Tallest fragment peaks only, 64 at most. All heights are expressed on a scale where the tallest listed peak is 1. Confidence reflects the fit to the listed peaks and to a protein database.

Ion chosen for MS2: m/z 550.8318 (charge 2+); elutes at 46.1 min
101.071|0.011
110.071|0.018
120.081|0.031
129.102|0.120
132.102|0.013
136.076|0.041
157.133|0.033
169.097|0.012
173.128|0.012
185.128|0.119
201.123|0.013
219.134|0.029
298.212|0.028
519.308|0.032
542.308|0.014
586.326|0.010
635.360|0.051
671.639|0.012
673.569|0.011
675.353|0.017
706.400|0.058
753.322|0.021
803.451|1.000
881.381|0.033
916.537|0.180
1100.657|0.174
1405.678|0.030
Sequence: ALLPAGFRQK
Probability: 0.90
Modifications: none | Precursor error: -1.1 ppm | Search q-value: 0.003 | From protein: Tropomodulin-3 (TMOD3, Q9NYL9) | Taxon: Homo sapiens | Measured neutral mass: 1099.649 Da
What each peak is:
ion	m/z
y(5)	635.36
y(6)	706.40
y(7)	803.45
y(8)	916.54
b(2)	185.13
b(3)	298.21
y(1)-H2O	129.10
a(2)	157.13
precursor	1100.66
internal-PA	169.10
immonium Q	101.07
immonium F	120.08

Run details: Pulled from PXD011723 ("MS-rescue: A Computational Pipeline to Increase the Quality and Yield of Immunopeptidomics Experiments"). Sample: Homo sapiens. The sample: strain: Jurkat; material: cells; health: T-cell acute lymphoblastic leukemia; treatment: lysis with Triton X-100; dose: 0.113% (w/v); detergent concentration: high relative to critical micelle concentration; extract: HLA class I immunoprecipitation (W6/32); fraction: pooled even fractions. There was no protease digestion in this experiment. Acquisition was done on Orbitrap Fusion Lumos.